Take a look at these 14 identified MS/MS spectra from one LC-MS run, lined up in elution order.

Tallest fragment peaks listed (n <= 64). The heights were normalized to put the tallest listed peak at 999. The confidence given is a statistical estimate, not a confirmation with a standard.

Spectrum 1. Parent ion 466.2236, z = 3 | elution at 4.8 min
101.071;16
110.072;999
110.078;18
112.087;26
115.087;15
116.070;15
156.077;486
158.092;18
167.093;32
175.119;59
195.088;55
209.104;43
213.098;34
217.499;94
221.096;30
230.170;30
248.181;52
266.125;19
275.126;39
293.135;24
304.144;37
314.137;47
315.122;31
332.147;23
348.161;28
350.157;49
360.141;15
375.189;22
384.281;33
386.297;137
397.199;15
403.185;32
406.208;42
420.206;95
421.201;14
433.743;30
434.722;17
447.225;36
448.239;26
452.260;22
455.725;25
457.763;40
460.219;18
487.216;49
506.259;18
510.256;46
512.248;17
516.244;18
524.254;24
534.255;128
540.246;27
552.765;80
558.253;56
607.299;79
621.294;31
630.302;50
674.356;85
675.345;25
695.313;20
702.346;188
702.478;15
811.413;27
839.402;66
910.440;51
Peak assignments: 156.077 -> y1; 293.135 -> y2; 350.157 -> y3; 487.216 -> y4; 558.253 -> y5; 695.313 -> y6; 348.161 -> y6++; 447.225 -> b2; 534.255 -> b3; 702.346 -> b5; 839.402 -> b6; 420.206 -> b6++; 910.440 -> b7; 455.725 -> b7++; 524.254 -> b8++; 552.765 -> b9++; 621.294 -> b10++; 275.126 -> y2-H2O; 332.147 -> y3-H2O; 516.244 -> b3-H2O; 506.259 -> a3; 811.413 -> a6; 460.219 -> p-H2O+++; 167.093 -> internal-HG-CO; 195.088 -> internal-HG; 209.104 -> internal-AH; 266.125 -> internal-AHG; 403.185 -> internal-HAHG; 110.072 -> Imm-H; 230.170 -> intact tag
Top candidate: (tmt)-GC(cam)SPAHAHGHH [99%]
PTMs: a TMT 6/10/11-plex tag on the N-terminus and carbamidomethylation on C2
Share of listed intensity explained: 69%
Residues the ladder does not order: G1-C2, P4-A5

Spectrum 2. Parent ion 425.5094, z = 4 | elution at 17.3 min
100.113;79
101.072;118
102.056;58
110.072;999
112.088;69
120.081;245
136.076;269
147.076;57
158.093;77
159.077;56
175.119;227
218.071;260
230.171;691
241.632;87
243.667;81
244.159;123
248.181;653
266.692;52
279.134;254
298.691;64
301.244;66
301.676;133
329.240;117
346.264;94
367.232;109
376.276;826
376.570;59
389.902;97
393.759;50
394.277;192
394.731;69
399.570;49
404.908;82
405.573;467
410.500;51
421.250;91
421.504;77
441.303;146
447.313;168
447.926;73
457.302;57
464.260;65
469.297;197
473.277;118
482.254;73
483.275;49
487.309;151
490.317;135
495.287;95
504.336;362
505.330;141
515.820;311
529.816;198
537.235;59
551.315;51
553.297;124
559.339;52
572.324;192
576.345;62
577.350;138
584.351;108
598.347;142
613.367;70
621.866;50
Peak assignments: 376.276 -> y1; 504.336 -> y2; 529.816 -> b6++; 598.347 -> b7++; 487.309 -> y2-NH3; 244.159 -> y2-NH3++; 421.250 -> p-NH3++++; 101.072 -> Imm-Q; 102.056 -> Imm-E; 110.072 -> Imm-H; 230.171 -> intact tag; 421.504 -> p-NH3++++ 13C
Top candidate: (tmt)-EAEK(tmt)AAHQK(tmt) [90%]
PTMs: a TMT 6/10/11-plex tag on the N-terminus, a TMT 6/10/11-plex tag on K4 and a TMT 6/10/11-plex tag on K9
Share of listed intensity explained: 36%
Source protein: POP1 homolog, ribonuclease P/MRP subunit (Pop1, D4AE75)
Residues the ladder does not order: E1-A6

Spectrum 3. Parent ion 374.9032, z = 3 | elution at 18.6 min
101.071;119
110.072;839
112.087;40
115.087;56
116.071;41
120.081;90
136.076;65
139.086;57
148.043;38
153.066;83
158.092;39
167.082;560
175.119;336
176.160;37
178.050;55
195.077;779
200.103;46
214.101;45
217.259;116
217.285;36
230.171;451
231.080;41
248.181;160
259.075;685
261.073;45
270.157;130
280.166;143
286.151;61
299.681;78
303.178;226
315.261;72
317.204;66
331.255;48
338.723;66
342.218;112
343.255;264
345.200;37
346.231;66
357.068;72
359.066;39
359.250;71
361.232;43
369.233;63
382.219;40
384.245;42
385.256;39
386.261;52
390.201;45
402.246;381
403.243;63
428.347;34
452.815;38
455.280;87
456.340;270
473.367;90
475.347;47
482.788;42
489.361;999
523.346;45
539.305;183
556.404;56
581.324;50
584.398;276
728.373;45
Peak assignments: 175.119 -> y1; 303.178 -> y2; 402.246 -> y3; 539.305 -> y4; 270.157 -> y4++; 343.255 -> b1; 456.340 -> b2; 584.398 -> b3; 361.232 -> b4++; 158.092 -> y1-NH3; 286.151 -> y2-NH3; 382.219 -> y6-NH3++; 315.261 -> a1; 428.347 -> a2; 556.404 -> a3; 101.071 -> Imm-Q; 110.072 -> Imm-H; 112.087 -> Imm-R-NH3; 230.171 -> intact tag
Top candidate: (tmt)-ILQHVQR [99%]
PTMs: a TMT 6/10/11-plex tag on the N-terminus
Share of listed intensity explained: 41%
Source protein: N-acylglucosamine 2-epimerase (Renbp, P51607)
Residues the ladder does not order: none

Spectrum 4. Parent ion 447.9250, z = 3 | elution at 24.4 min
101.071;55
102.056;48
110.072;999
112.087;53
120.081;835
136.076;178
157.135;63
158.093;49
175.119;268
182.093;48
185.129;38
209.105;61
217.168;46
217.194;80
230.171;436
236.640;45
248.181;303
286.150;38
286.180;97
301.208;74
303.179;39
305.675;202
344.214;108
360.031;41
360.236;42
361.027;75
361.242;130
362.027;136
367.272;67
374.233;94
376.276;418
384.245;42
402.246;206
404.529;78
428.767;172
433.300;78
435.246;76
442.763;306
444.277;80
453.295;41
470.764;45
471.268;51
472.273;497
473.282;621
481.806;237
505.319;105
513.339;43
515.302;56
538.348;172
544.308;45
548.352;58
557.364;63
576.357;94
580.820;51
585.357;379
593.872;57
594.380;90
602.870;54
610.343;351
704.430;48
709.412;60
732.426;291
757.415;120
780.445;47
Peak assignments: 175.119 -> y1; 303.179 -> y2; 402.246 -> y3; 473.282 -> y4; 610.343 -> y5; 305.675 -> y5++; 757.415 -> y6; 344.214 -> b1; 472.273 -> b2; 585.357 -> b3; 732.426 -> b4; 435.246 -> b5++; 470.764 -> b6++; 158.093 -> y1-NH3; 286.150 -> y2-NH3; 444.277 -> a2; 557.364 -> a3; 704.430 -> a4; 209.105 -> internal-HA; 101.071 -> Imm-Q; 110.072 -> Imm-H; 112.087 -> Imm-R-NH3; 120.081 -> Imm-F; 230.171 -> intact tag; 471.268 -> b6++ 13C
Top candidate: (tmt)-NQLFHAVQR [99%]
PTMs: a TMT 6/10/11-plex tag on the N-terminus
Share of listed intensity explained: 60%
Source protein: Intraflagellar transport protein 81 homolog (Ift81, P83829)
Residues the ladder does not order: none

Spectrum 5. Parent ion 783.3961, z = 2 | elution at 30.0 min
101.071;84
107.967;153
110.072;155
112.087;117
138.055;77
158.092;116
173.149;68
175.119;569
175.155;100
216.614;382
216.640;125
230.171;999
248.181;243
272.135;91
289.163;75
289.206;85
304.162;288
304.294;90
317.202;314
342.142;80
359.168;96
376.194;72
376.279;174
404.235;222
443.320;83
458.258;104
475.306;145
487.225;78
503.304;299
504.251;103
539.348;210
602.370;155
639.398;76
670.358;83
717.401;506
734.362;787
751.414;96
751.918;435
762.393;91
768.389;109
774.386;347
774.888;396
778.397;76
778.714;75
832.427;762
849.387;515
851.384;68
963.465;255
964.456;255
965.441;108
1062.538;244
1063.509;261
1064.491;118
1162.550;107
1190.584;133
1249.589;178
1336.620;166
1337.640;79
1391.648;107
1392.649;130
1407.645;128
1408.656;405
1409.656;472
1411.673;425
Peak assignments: 175.119 -> y1; 289.163 -> y2; 376.194 -> y3; 504.251 -> y4; 734.362 -> y6; 849.387 -> y7; 1162.550 -> y10; 1249.589 -> y11; 317.202 -> b1; 404.235 -> b2; 503.304 -> b3; 602.370 -> b4; 717.401 -> b5; 832.427 -> b6; 963.465 -> b7; 1062.538 -> b8; 1190.584 -> b9; 1391.648 -> b11; 158.092 -> y1-NH3; 272.135 -> y2-NH3; 359.168 -> y3-NH3; 487.225 -> y4-NH3; 289.206 -> a1; 475.306 -> a3; 774.386 -> p-H2O++; 774.888 -> p-NH3++; 101.071 -> Imm-Q; 112.087 -> Imm-R-NH3; 230.171 -> intact tag; 1392.649 -> b11 13C
Top candidate: (tmt)-SSVVDDMVQSNR [99%]
PTMs: a TMT 6/10/11-plex tag on the N-terminus
Share of listed intensity explained: 58%
Source protein: Inositol-3-phosphate synthase 1 (Isyna1, Q6AYK3)
Residues the ladder does not order: none

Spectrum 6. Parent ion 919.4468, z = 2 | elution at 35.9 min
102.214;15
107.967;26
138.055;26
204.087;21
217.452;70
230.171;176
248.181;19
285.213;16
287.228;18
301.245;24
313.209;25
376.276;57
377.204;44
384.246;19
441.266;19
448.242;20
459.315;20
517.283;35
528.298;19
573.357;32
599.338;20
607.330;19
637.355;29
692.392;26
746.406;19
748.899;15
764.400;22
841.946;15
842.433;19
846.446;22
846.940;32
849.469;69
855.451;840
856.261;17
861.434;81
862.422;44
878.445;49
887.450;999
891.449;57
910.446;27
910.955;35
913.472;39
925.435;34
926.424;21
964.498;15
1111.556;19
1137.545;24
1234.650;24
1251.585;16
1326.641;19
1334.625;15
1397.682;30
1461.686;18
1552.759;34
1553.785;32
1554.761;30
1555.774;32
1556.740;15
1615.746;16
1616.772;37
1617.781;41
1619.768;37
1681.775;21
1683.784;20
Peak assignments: 376.276 -> y1; 637.355 -> y3; 913.472 -> y5; 1461.686 -> y11; 377.204 -> b1; 448.242 -> b2; 925.435 -> b7; 459.315 -> y2-CH4SO; 573.357 -> y3-CH4SO; 849.469 -> y5-CH4SO; 964.498 -> y6-CH4SO; 1111.556 -> y7-CH4SO; 1397.682 -> y11-CH4SO; 384.246 -> b2-CH4SO; 441.266 -> b3-CH4SO; 528.298 -> b4-CH4SO; 599.338 -> b5-CH4SO; 746.406 -> b6-CH4SO; 861.434 -> b7-CH4SO; 1137.545 -> b9-CH4SO; 1251.585 -> b10-CH4SO; 887.450 -> p-CH4SO++; 910.446 -> p-H2O++; 230.171 -> intact tag; 910.955 -> p-H2O++ 13C
Top candidate: (tmt)-M(ox)AGSAFDFENM(ox)K(tmt) [90%]
PTMs: a TMT 6/10/11-plex tag on the N-terminus, oxidation on M1, oxidation on M11 and a TMT 6/10/11-plex tag on K12
Share of listed intensity explained: 50%
Source protein: Rab GDP dissociation inhibitor alpha (Gdi1, P50398)
Residues the ladder does not order: G3-D7, F8-E9, N10-M11

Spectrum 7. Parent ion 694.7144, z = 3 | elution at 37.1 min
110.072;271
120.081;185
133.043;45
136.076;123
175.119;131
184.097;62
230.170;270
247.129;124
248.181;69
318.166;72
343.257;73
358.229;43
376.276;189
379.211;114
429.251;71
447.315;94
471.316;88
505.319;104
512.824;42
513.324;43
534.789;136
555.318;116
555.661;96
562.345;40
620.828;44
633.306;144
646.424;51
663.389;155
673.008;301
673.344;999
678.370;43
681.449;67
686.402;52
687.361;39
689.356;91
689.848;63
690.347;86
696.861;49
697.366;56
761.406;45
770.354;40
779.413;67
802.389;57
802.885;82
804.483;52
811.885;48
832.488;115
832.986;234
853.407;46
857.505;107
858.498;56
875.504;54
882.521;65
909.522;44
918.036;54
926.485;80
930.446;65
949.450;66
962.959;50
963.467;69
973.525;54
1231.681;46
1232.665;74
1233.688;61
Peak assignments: 376.276 -> y1; 447.315 -> y2; 562.345 -> y3; 804.483 -> y5; 875.504 -> y6; 555.318 -> y8++; 343.257 -> b1; 973.525 -> b7; 857.505 -> y6-H2O; 858.498 -> y6-NH3; 429.251 -> y6-H2O++; 110.072 -> Imm-H; 230.170 -> intact tag
Top candidate: (tmt)-IPM(ox)SLGEPHAELDAK(tmt) [90%]
PTMs: a TMT 6/10/11-plex tag on the N-terminus, oxidation on M3 and a TMT 6/10/11-plex tag on K15
Share of listed intensity explained: 22%
Source protein: PIH1 domain-containing protein 1 (Pih1d1, Q4V7F5)
Residues the ladder does not order: P2-E7, P8-H9, E11-L12

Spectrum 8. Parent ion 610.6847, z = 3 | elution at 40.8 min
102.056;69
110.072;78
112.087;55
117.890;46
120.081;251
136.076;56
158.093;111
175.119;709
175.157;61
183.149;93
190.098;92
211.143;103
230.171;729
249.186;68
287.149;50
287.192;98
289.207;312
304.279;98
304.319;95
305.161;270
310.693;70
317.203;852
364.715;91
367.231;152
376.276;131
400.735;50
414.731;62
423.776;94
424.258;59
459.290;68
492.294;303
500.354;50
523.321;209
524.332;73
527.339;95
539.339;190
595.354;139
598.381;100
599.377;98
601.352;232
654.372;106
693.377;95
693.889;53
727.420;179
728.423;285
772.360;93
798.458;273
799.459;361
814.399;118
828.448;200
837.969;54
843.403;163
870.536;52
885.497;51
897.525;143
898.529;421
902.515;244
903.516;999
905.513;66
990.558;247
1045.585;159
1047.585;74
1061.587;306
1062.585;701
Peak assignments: 376.276 -> y1; 539.339 -> y2; 654.372 -> y3; 814.399 -> y4; 287.192 -> b1; 424.258 -> b2; 523.321 -> b3; 310.693 -> b4++; 367.231 -> b5++; 423.776 -> b6++; 459.290 -> b7++; 110.072 -> Imm-H; 136.076 -> Imm-Y; 230.171 -> intact tag
Top candidate: (tmt)-GHVPLLAVC(cam)DYK(tmt) [90%]
PTMs: a TMT 6/10/11-plex tag on the N-terminus, carbamidomethylation on C9 and a TMT 6/10/11-plex tag on K12
Share of listed intensity explained: 18%
Residues the ladder does not order: none
Another precursor seems to contribute: (tmt)-SPIAEAVFR [z=2] - 175.119 -> y1; 492.294 -> y4; 527.339 -> b3; 598.381 -> b4; 727.420 -> b5; 798.458 -> b6; 897.525 -> b7; 902.515 -> y8

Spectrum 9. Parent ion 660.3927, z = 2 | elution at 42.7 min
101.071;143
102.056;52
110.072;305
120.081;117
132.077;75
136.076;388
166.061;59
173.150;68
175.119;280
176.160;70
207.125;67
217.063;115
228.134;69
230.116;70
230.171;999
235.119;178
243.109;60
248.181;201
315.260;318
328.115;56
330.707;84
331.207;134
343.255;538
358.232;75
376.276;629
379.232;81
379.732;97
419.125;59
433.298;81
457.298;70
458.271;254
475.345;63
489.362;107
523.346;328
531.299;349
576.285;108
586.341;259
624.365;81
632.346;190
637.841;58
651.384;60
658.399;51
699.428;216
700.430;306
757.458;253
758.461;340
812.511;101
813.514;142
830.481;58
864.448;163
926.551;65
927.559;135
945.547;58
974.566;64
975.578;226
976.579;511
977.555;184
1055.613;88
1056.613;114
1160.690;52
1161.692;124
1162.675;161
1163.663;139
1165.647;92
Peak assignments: 175.119 -> y1; 343.255 -> b1; 658.399 -> b4; 945.547 -> b7; 315.260 -> a1; 651.384 -> p-H2O++; 102.056 -> Imm-E; 230.171 -> intact tag
Top candidate: (tmt)-ISVESISSLR [90%]
PTMs: a TMT 6/10/11-plex tag on the N-terminus
Share of listed intensity explained: 21%
Source protein: Nuclear receptor co-repressor 1 (Ncor1, A0ABK0M011)
Residues the ladder does not order: S2-E4, S5-S7, S8-L9

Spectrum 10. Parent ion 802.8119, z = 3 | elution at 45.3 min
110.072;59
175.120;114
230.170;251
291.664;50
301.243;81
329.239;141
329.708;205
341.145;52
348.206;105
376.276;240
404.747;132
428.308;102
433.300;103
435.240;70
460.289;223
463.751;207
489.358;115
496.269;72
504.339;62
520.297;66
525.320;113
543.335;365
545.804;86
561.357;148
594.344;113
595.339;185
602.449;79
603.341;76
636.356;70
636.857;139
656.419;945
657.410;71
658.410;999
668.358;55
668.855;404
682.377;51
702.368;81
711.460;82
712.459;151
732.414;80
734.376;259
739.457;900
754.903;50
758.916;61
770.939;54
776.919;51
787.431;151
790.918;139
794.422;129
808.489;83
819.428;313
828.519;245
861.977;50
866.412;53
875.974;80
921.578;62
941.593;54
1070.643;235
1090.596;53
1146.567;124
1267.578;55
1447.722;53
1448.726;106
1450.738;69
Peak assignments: 376.276 -> y1; 489.358 -> y2; 602.449 -> y3; 1070.643 -> y7; 291.664 -> b3++; 348.206 -> b4++; 808.489 -> b5; 404.747 -> b5++; 921.578 -> b6; 525.320 -> b7++; 603.341 -> b9-H2O++; 110.072 -> Imm-H; 230.170 -> intact tag
Top candidate: (tmt)-QSHLLLQSSLPDQQLLK(tmt) [90%]
PTMs: a TMT 6/10/11-plex tag on the N-terminus and a TMT 6/10/11-plex tag on K17
Share of listed intensity explained: 16%
Residues the ladder does not order: Q1-H3, S8-L10, P11-Q14
Another precursor seems to contribute: (tmt)-K(tmt)DC(cam)EVVM(ox)MIGLPGAGK(tmt) [z=3] - 433.300 -> y2; 504.339 -> y3; 561.357 -> y4; 658.410 -> y5; 828.519 -> y7; 941.593 -> y8; 1090.596 -> b5

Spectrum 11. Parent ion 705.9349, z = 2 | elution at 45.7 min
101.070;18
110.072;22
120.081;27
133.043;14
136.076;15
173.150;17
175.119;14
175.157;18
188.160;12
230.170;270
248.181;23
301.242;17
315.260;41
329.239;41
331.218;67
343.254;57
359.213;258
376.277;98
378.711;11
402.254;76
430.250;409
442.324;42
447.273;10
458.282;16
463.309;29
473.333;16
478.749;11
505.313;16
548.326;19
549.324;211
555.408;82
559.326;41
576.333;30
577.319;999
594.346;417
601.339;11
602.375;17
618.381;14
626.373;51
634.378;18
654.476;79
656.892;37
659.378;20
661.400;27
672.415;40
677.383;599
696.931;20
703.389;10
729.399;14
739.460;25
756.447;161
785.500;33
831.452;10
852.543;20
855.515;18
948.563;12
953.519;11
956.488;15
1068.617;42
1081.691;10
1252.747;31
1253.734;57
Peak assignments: 376.277 -> y1; 463.309 -> y2; 626.373 -> y3; 739.460 -> y4; 852.543 -> y5; 1068.617 -> y7; 343.254 -> b1; 559.326 -> b3; 672.415 -> b4; 785.500 -> b5; 948.563 -> b6; 315.260 -> a1; 696.931 -> p-H2O++; 136.076 -> Imm-Y; 230.170 -> intact tag
Top candidate: (tmt)-ISELIYSK(tmt) [90%]
PTMs: a TMT 6/10/11-plex tag on the N-terminus and a TMT 6/10/11-plex tag on K8
Share of listed intensity explained: 16%
Source protein: Zinc finger, DBF-type containing 2 (Zdbf2, D4A582)
Residues the ladder does not order: S2-E3
Another precursor seems to contribute: (tmt)-VLLVPGPEK(tmt) [z=2] - 442.324 -> b2; 555.408 -> b3; 602.375 -> y3; 654.476 -> b4; 756.447 -> y5; 855.515 -> y6; 1081.691 -> y8

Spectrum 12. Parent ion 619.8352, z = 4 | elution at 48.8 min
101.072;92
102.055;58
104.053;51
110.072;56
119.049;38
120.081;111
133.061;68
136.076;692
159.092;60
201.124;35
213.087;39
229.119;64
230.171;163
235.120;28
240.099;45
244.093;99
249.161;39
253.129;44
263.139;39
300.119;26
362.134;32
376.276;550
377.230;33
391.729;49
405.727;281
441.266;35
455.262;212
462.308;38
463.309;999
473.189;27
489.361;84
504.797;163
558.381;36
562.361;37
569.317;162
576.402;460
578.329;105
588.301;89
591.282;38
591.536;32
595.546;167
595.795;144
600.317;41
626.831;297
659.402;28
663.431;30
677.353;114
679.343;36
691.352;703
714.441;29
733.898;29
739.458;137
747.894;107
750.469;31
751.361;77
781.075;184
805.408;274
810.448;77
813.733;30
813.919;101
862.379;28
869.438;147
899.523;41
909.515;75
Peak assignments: 376.276 -> y1; 463.309 -> y2; 739.458 -> y4; 810.448 -> b6; 405.727 -> b6++; 909.515 -> b7; 455.262 -> b7++; 504.797 -> b8++; 569.317 -> b9++; 626.831 -> b10++; 691.352 -> b11++; 747.894 -> b12++; 805.408 -> b13++; 869.438 -> b14++; 558.381 -> y3-H2O; 201.124 -> internal-LS; 229.119 -> internal-VE; 235.120 -> internal-PH; 244.093 -> internal-DQ; 473.189 -> internal-VEDE; 101.072 -> Imm-Q; 102.055 -> Imm-E; 110.072 -> Imm-H; 120.081 -> Imm-F; 136.076 -> Imm-Y; 230.171 -> intact tag
Top candidate: (tmt)-AFGAPHVVEDEIDQYLSK(tmt) [99%]
PTMs: a TMT 6/10/11-plex tag on the N-terminus and a TMT 6/10/11-plex tag on K18
Share of listed intensity explained: 69%
Source protein: Nuclear protein localization protein 4 homolog (Nploc4, Q9ES54)
Residues the ladder does not order: A1-H6, Y15-L16

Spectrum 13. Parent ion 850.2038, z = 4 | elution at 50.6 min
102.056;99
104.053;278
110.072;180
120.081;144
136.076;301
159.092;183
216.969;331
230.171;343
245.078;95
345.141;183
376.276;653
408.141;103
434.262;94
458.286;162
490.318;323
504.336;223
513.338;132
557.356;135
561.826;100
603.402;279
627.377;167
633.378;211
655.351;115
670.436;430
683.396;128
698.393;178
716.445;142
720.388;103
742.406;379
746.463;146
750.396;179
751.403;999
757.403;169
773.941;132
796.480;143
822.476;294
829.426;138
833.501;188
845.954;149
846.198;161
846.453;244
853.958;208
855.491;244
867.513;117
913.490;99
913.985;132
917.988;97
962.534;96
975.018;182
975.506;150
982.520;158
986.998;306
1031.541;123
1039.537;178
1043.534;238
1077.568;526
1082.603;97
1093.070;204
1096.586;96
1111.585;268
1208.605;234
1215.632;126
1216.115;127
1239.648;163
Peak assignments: 376.276 -> y1; 513.338 -> y2; 627.377 -> y3; 742.406 -> y4; 855.491 -> y5; 1082.603 -> y7; 913.490 -> y14++; 1031.541 -> y16++; 720.388 -> y17+++; 458.286 -> b2; 683.396 -> b4; 796.480 -> b5; 867.513 -> b6; 1111.585 -> b8; 1239.648 -> b9; 986.998 -> b16++; 1043.534 -> b17++; 1093.070 -> b18++; 1215.632 -> b20++; 845.954 -> p-NH3++++; 102.056 -> Imm-E; 104.053 -> Imm-M; 110.072 -> Imm-H; 230.171 -> intact tag; 846.198 -> p-NH3++++ 13C; 846.453 -> p-NH3++++ 13C2; 913.985 -> y14++ 13C
Top candidate: (tmt)-VEPQLAEDQPVHGDIDLVMNLIDNHK(tmt) [99%]
PTMs: a TMT 6/10/11-plex tag on the N-terminus and a TMT 6/10/11-plex tag on K26
Share of listed intensity explained: 41%
Residues the ladder does not order: V1-E2, P3-Q4, E7-D8, V11-H12, G13-D16

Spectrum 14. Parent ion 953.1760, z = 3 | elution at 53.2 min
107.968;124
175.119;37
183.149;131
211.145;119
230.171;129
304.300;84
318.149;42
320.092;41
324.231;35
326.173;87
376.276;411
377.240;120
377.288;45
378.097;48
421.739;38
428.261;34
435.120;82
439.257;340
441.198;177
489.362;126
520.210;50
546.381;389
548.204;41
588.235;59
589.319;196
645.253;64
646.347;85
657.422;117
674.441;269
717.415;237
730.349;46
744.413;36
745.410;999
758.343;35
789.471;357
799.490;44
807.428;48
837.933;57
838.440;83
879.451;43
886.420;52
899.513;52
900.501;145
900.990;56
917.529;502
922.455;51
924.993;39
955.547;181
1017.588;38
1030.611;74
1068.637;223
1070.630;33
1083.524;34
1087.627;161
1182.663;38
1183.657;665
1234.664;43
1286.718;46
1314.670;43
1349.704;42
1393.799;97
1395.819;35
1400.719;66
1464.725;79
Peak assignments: 376.276 -> y1; 489.362 -> y2; 546.381 -> y3; 674.441 -> y4; 789.471 -> y5; 917.529 -> y6; 1030.611 -> y7; 1087.627 -> y8; 1234.664 -> y9; 1349.704 -> y10; 1464.725 -> y11; 837.933 -> y13++; 377.240 -> b1; 589.319 -> b3; 646.347 -> b4; 745.410 -> b5; 955.547 -> b7; 1068.637 -> b8; 1183.657 -> b9; 1393.799 -> b11; 657.422 -> y4-NH3; 899.513 -> y6-H2O; 900.501 -> y6-NH3; 1400.719 -> y11-CH4SO; 717.415 -> a5; 183.149 -> internal-PL-CO; 211.145 -> internal-PL; 318.149 -> internal-M(ox)GI; 320.092 -> internal-DM(ox)G; 324.231 -> internal-PLL; 326.173 -> internal-LDP; 378.097 -> internal-DDM(ox); 435.120 -> internal-DDM(ox)G; 439.257 -> internal-PLLD; 441.198 -> internal-DPID; 588.235 -> internal-PIDDM(ox); 645.253 -> internal-PIDDM(ox)G; 230.171 -> intact tag; 838.440 -> y13++ 13C
Top candidate: (tmt)-FPDGVPLLDPIDDM(ox)GIQDQGLK(tmt) [99%]
PTMs: a TMT 6/10/11-plex tag on the N-terminus, oxidation on M14 and a TMT 6/10/11-plex tag on K22
Share of listed intensity explained: 86%
Residues the ladder does not order: P2-D3, P6-L7, P10-I11

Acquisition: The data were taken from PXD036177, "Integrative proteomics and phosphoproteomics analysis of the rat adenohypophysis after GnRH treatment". This one is from Rattus norvegicus. The sample: material: adenohypophysis; multiplexed conditions: negative control and GnRH (gonadorelin) treated. Proteins were subjected to digestion with trypsin. Note that the data were acquired on Q Exactive HF with HCD fragmentation.